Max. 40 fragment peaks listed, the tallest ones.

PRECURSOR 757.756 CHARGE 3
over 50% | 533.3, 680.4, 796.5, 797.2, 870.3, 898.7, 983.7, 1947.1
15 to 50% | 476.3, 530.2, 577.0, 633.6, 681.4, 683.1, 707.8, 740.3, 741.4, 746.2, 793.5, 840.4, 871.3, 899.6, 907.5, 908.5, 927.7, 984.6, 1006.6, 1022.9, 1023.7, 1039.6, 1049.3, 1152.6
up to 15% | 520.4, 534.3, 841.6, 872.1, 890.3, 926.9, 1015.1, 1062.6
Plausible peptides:
#1 LITSDPNVQAILVNIFGGIMR - 99%
Modifications: none
Calculated monoisotopic mass: 2270.2457 Da
Bonds covered: 14 of 20
Neutral mass: 2270.246 Da
Order taken from the database: T3-D5, P6-V8, Q9-A10
Identified fragments: 476.3 y4; 520.4 b10²⁺; 530.2 b5; 533.3 y5; 534.3 y5+i; 577.0 b11²⁺; 633.6 b12²⁺; 680.4 y6; 681.4 y6+i; 683.1 b13²⁺; 740.3 b14²⁺; 793.5 y7; 796.5 b15²⁺; 840.4 b8; 870.3 b16²⁺; 898.7 b17²⁺; 907.5 y8; 908.5 y8+i; 926.9 b18²⁺; 983.7 b19²⁺; 1006.6 y9; 1022.9 y19²⁺; 1039.6 b10; 1049.3 b20²⁺; 1152.6 b11

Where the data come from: Biological source: Magallana gigas. Recorded for this sample: material: gill mitochondria; extract: phosphoprotein-enriched mitochondrial proteins. Digestion was done with trypsin. Fragment masses are of low resolution, good to about 0.5 m/z.